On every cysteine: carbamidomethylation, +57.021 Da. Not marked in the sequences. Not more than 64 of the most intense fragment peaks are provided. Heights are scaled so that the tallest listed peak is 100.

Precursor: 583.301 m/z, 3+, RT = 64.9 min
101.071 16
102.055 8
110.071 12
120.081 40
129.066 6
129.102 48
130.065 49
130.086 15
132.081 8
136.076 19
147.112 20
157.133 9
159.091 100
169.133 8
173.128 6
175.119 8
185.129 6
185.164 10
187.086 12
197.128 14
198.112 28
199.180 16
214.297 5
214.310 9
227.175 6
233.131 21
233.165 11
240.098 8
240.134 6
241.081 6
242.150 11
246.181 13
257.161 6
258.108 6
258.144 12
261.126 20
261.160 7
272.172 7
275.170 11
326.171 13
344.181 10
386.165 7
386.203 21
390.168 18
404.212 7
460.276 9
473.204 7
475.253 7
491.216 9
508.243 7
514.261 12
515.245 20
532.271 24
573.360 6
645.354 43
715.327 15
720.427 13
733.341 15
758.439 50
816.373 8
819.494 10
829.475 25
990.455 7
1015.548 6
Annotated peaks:
147.112 → y1 +K
275.170 → y2 +Q
404.212 → y3 +E
532.271 → y4 +Q
645.354 → y5 +L
758.439 → y6 +L
829.475 → y7 +A
1015.548 → y8 +W
261.126 → b2 +M(ox)L
390.168 → b3 +E
491.216 → b4 +T
733.341 → b5 +K(glut)
990.455 → b7 +WA
129.102 → y1-H2O
130.086 → y1-NH3
257.161 → y2-H2O
258.144 → y2-NH3
386.203 → y3-H2O
514.261 → y4-H2O
515.245 → y4-NH3
197.128 → b2-CH4SO
326.171 → b3-CH4SO
473.204 → b4-H2O
715.327 → b5-H2O
233.131 → a2
157.133 → int(AL-CO)
185.129 → int(AL)
199.180 → int(LL-CO)
227.175 → int(LL)
240.098 → int(QE-H2O)
242.150 → int(LQ)
258.108 → int(QE)
344.181 → int(TK(glut))
386.165 → int(QEQ)
101.071 → immonium Q
102.055 → immonium E
159.091 → immonium W
Plausible peptides: {"M(ox)LETK(glut)WALLQEQK": "high"}
Theoretical neutral mass: 1746.8862 Da; Bond coverage: 11 of 12; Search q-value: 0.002; From protein: Keratin, type II cytoskeletal 7 (Krt7, Q9DCV7); Residues: 112-124; Observed mass: 1746.881 Da; Order not fixed by the main ion series: M1-L2

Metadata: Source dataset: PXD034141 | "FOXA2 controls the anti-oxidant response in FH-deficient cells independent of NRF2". organism=Mus musculus. Recorded for this sample: strain: Fh1-/- clone 1 cell line; material: cells; genotype: Fh1 knockout; time: 48 hours culture; extract: RIME immunoprecipitation, on-bead tryptic digest. Proteins were subjected to digestion with trypsin. Fragmentation: HCD; instrument: Q Exactive HF.